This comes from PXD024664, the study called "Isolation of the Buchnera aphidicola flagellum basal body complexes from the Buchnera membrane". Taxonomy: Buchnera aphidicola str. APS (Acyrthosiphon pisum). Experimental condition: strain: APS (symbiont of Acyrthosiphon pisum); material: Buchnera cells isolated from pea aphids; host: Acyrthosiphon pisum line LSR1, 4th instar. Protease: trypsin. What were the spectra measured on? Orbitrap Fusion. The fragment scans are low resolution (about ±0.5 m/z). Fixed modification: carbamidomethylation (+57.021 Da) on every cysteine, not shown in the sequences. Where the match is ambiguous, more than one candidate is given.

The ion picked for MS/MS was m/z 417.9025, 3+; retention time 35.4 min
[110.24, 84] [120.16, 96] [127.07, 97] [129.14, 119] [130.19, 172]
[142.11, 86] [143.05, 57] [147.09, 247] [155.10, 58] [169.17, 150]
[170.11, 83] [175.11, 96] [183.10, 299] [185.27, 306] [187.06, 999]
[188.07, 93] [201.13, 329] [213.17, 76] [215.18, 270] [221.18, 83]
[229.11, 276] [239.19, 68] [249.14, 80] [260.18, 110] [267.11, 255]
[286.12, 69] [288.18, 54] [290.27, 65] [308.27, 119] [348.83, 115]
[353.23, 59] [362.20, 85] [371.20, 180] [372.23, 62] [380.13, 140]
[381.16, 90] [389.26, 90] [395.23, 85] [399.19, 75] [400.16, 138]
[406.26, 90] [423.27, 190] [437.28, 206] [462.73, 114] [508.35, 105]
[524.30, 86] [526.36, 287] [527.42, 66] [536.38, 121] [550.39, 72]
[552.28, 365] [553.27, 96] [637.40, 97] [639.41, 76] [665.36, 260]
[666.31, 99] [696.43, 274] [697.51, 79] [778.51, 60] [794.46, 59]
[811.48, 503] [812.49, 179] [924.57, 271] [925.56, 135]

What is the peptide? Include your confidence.
LDVLDGLHEIK
Chance of being right: 0.99

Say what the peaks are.
110.24 -> Imm-H, 129.14 -> y1-H2O, 147.09 -> y1, 201.13 -> a2, 229.11 -> b2, 260.18 -> y2, 348.83 -> y6++, 389.26 -> y3, 406.26 -> y7++, 423.27 -> b4-H2O or b8-H2O++, 462.73 -> y8++, 508.35 -> y4-H2O, 526.36 -> y4, 527.42 -> y4 iso1, 639.41 -> y5, 696.43 -> y6, 697.51 -> y6 iso1, 794.46 -> y7-NH3, 811.48 -> y7, 812.49 -> y7 iso1, 924.57 -> y8, 925.56 -> y8 iso1

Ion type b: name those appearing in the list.
b2.